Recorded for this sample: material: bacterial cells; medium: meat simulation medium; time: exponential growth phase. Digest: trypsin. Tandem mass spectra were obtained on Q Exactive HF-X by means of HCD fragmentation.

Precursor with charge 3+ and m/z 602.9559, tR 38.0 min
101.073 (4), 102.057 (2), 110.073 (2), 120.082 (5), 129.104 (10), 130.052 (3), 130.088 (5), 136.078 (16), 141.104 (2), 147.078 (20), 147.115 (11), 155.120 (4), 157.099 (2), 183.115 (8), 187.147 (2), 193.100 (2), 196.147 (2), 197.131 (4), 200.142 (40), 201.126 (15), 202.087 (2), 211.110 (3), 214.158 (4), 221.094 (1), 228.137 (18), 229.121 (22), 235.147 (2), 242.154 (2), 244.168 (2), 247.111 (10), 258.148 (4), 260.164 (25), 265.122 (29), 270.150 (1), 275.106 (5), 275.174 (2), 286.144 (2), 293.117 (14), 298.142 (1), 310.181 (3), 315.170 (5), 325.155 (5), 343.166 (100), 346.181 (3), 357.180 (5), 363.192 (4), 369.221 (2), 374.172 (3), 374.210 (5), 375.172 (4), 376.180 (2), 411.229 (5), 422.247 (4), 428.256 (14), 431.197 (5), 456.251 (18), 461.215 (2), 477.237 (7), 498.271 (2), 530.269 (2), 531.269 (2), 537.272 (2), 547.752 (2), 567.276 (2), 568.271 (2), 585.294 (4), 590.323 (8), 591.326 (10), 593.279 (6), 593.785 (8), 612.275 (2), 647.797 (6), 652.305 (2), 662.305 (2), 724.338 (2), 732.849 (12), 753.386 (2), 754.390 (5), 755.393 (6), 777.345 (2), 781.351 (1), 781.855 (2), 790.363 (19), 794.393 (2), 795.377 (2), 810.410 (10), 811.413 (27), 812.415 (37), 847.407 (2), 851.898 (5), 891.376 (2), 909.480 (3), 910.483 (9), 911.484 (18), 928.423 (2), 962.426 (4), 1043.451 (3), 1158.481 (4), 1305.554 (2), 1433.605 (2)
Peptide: NLDGLAENRGDDDFQK
Estimated confidence: highly likely, 95%
PTMs: none | Share of listed intensity explained: 37% | Bonds covered: 10 of 15 | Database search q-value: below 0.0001 | Neutral mass: 1805.846 Da | Stretches of unproven order: N1-L2, G4-L5, N8-D11
Explained peaks: {"147.115": "y1", "275.174": "y2", "422.247": "y3", "537.272": "y4", "652.305": "y5", "547.752": "y9++", "612.275": "y10++", "647.797": "y11++", "732.849": "y13++", "790.363": "y14++", "228.137": "b2", "343.166": "b3", "129.104": "y1-H2O", "130.088": "y1-NH3", "258.148": "y2-NH3", "724.338": "y13-NH3++", "781.351": "y14-H2O++", "781.855": "y14-NH3++", "211.110": "b2-NH3", "325.155": "b3-H2O", "200.142": "a2", "315.170": "a3", "242.154": "int. GLA", "286.144": "int. LDG", "357.180": "int. DGLA", "101.073": "Q immonium", "102.057": "E immonium", "120.082": "F immonium"}